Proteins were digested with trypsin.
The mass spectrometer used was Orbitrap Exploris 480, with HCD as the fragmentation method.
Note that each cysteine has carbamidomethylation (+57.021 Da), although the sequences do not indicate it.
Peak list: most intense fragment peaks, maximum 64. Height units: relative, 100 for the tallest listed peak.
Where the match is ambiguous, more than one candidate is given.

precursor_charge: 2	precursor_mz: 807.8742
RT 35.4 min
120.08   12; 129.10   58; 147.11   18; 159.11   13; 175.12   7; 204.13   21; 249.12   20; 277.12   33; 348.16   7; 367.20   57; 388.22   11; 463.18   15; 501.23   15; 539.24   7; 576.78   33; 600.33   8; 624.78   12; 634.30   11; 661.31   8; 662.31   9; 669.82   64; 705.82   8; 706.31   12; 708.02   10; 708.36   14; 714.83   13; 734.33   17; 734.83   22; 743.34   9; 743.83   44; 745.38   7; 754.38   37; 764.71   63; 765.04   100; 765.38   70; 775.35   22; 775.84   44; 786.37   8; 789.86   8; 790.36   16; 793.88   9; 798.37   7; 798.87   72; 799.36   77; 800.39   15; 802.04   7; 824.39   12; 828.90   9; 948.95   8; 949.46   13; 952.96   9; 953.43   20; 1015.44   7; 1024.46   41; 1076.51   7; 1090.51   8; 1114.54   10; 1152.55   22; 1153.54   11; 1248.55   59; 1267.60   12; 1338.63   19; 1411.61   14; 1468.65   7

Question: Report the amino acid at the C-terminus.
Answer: K = lysine.

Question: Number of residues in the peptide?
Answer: Its length is 14 residues.

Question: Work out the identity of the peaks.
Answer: 120.08: imm F | 129.10: y1-18 | 147.11: y1 | 204.13: y2 | 249.12: a2 | 277.12: b2 | 348.16: b3 | 367.20: y3 | 463.18: b4 | 539.24: y5 | 576.78: y10^2 | 624.78: b11^2 | 634.30: y11^2 | 661.31: y12-17^2 | 662.31: b6 | 669.82: y12^2 | 706.31: b12^2 | 734.33: y13^2 | 734.83: b13^2 | 798.87: parent-18^2 | 799.36: parent-17^2 | 824.39: y7 | 953.43: y8 | 1024.46: y9 | 1076.51: b9 | 1152.55: y10 | 1248.55: b11 | 1267.60: y11 | 1338.63: y12 | 1411.61: b12 | 1468.65: b13

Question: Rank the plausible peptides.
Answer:
1. FEADKAEREGDYGK | 0.99

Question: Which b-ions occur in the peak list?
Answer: b2, b3, b4, b6, b9, b11, b12 and b13.

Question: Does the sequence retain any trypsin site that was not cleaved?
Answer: Missed sites: 2, after K5 and R8.